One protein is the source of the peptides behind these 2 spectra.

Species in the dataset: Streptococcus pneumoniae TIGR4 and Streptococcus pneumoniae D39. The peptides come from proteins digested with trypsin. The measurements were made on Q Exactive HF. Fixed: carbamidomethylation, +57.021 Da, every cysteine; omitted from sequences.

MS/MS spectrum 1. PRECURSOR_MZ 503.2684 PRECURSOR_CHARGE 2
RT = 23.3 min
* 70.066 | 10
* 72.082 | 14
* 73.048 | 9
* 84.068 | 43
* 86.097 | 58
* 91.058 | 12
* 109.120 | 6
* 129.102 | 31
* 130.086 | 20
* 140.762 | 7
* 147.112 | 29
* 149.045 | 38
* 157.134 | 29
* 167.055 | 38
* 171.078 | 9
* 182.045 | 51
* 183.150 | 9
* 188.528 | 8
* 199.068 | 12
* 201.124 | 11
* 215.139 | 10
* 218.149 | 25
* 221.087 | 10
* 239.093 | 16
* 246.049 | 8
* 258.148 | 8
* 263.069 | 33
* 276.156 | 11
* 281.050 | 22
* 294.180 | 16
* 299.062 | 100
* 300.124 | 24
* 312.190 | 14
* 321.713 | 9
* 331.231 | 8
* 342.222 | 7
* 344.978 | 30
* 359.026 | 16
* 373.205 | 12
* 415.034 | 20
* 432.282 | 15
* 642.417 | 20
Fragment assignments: y1 +K at 147.112, y2 +A at 218.149, y3 +I at 331.231, y4 +T at 432.282, y6 +PI at 642.417, y6²⁺ at 321.713, b2 +DM(ox) at 263.069, y1-H2O at 129.102, y1-NH3 at 130.086, y2-NH3 at 201.124, internal-TPI-H2O at 294.180, internal-TPI at 312.190, imm P at 70.066, imm L/I at 86.097
Shortlist:
- DM(ox)TPITIAK (confidence 99%)

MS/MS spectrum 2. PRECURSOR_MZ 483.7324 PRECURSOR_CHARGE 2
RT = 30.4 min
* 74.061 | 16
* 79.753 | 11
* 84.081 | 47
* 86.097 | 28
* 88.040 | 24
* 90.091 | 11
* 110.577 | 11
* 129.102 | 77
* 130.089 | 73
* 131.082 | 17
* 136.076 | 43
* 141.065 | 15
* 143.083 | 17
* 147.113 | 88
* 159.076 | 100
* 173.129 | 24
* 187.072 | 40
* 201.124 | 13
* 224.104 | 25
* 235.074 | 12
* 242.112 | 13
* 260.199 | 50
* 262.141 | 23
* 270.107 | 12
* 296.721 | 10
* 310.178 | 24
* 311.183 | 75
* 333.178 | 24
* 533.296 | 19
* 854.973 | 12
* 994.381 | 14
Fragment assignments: y1 +K at 147.113, y2 +D at 262.141, y3 +A at 333.178, y5 +SI at 533.296, b2 +AS at 159.076, y1-H2O at 129.102, b2-H2O at 141.065, b3-CH4SO at 242.112, a2 at 131.082, imm K-NH3 at 84.081, imm L/I at 86.097, imm D at 88.040
Shortlist:
- ASM(ox)QSIADK (confidence 99%)

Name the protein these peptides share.
Peptidase T (pepT, Q04KS5, Streptococcus pneumoniae).

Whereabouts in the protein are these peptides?
ASMQSIADK (295-303), DMTPITIAK (331-339).

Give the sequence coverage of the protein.
The peptides include 18 of the 406 residues of the protein (4%).